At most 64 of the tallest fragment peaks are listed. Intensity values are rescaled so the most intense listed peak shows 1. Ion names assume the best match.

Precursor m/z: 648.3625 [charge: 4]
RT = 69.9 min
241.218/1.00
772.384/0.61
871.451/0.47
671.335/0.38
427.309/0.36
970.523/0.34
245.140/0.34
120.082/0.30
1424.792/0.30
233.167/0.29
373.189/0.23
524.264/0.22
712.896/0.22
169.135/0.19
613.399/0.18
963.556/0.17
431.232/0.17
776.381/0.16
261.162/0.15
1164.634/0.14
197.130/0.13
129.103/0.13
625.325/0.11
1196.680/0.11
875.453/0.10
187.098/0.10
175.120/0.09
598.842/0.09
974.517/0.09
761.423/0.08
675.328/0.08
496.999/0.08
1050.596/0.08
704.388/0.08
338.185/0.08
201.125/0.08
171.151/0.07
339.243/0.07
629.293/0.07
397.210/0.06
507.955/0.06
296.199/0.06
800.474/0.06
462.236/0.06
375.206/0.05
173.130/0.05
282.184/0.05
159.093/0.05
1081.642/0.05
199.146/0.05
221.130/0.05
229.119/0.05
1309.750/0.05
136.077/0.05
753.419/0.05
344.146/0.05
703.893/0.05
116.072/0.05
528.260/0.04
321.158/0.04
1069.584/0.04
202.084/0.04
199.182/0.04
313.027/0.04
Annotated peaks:
ion	m/z
y5	772.384
y6	871.451
y4	671.335
y7	970.523
F immonium	120.082
b13	1424.792
a2	233.167
y3	524.264
b13²⁺	712.896
PV-CO internal	169.135
b2	261.162
PV internal	197.130
PLADLD internal	625.325
b11	1196.680
y1	175.120
b11²⁺	598.842
b14²⁺	761.423
b13-NH3²⁺	704.388
y2	338.185
VT internal	201.125
VV-CO internal	171.151
PLK internal	339.243
PLAD internal	397.210
PVV internal	296.199
b7	800.474
b4	462.236
b3	375.206
VT-CO internal	173.130
PLA internal	282.184
W immonium	159.093
b10	1081.642
VV internal	199.146
DL internal	229.119
b12	1309.750
Y immonium	136.077
DLD internal	344.146
b13-H2O²⁺	703.893
y2-NH3	321.158
y8	1069.584
NS internal	202.084
Peptide: LFNSPLKPLADLDPVVVTFWYR - very strong, 99%
Modifications: none
Formula: C126H188N28O31
Mass error: +8.2 ppm
Bond coverage: 16 of 21
Measured neutral mass: 2589.421 Da
Residues the ladder does not order: L1-F2, P5-K7, P8-A10

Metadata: Material from Homo sapiens was analysed. The peptides result from digestion with trypsin. The technique used to fragment the peptides was HCD.